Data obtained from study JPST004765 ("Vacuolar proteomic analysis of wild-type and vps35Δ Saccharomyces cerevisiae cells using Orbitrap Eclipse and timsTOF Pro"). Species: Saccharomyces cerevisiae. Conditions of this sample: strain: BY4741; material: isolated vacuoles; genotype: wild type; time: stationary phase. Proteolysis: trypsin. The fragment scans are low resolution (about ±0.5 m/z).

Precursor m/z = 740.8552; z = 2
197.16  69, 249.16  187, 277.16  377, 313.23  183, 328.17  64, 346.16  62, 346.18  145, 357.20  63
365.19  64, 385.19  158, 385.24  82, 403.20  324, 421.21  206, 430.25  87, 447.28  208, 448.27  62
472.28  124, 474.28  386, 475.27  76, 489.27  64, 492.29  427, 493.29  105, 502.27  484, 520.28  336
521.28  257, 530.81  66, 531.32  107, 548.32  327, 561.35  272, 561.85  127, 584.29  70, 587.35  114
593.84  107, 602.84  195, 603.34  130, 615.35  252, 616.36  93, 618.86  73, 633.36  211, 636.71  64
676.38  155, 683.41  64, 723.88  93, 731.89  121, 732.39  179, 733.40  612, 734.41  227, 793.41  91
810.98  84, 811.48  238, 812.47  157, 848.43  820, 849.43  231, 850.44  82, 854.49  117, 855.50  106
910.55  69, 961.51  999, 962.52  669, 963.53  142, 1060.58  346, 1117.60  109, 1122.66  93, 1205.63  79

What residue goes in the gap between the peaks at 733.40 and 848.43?
Subtraction gives 115.03, which matches the residue mass of aspartate (D) (115.03).

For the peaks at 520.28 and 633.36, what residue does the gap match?
Gap 113.08: leucine or isoleucine (L/I), residue mass 113.08.

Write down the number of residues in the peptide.
Number of residues: 13.

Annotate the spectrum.
- 447.28: y3 +WNK
- 548.32: y4 +T
- 676.38: y5 +Q
- 733.40: y6 +G
- 848.43: y7 +D
- 961.51: y8 +L
- 1060.58: y9 +V
- 530.81: y9(2+)
- 1117.60: y10 +G
- 602.84: y11(2+) +S
- 277.16: b2 +EF
- 421.21: b4 +SG
- 520.28: b5 +V
- 633.36: b6 +L
- 430.25: y3-17
- 346.18: b3-18
- 403.20: b4-18
- 502.27: b5-18
- 615.35: b6-18
- 249.16: a2
- 492.29: a5
- 731.89: p-18(2+)
- 448.27: y3 M+1
- 616.36: b6-18 M+1
- 734.41: y6 M+1
- 849.43: y7 M+1
- 962.52: y8 M+1

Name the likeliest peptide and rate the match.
{"EFSGVLDGQTWNK": "99%"}

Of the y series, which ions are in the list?
y3, y4, y5, y6, y7, y8, y9, y10 and y11.

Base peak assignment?
That peak, m/z 961.51, is y8: the last 8 residues (LDGQTWNK), charge 1+.

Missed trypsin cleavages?
None.

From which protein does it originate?
Uncharacterized glycosyl hydrolase YBR056W (YBR056W, P38081), residues 333 to 345.